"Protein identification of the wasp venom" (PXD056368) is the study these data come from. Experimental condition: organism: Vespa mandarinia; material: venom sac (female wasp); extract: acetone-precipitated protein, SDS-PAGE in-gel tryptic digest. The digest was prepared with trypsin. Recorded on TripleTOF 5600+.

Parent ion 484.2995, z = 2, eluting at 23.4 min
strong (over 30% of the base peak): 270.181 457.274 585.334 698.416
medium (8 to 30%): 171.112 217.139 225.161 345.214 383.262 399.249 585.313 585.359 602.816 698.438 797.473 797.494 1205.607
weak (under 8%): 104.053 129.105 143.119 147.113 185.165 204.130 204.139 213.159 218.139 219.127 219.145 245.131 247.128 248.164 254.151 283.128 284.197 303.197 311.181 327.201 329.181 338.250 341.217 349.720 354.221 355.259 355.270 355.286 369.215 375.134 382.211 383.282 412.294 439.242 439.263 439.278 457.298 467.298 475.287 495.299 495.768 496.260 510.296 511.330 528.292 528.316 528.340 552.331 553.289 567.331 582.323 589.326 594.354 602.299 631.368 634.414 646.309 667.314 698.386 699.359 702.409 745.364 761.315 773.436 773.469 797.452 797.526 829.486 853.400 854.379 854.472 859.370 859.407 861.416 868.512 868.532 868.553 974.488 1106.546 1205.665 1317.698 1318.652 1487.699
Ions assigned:
147.113  y1 +K
303.197  y3 +VG
457.274  y5 +PG
528.316  y6 +A
585.334  y7 +G
698.416  y8 +L
349.720  y8++
797.494  y9 +V
399.249  y9++
868.532  y10 +A
171.112  b2 +VA
270.181  b3 +V
383.262  b4 +L
511.330  b6 +GA
143.119  a2
355.270  a4
475.287  p-H2O++
185.165  int. VL-CO
213.159  int. VL
254.151  int. PGV
284.197  int. AVL
341.217  int. AVLG
Putative IDs:
  VAVLGAPGVGK (weak, 50%)
  VAVIGAPGVGK (weak, 50%)
The sequence fits with Ile and with Leu.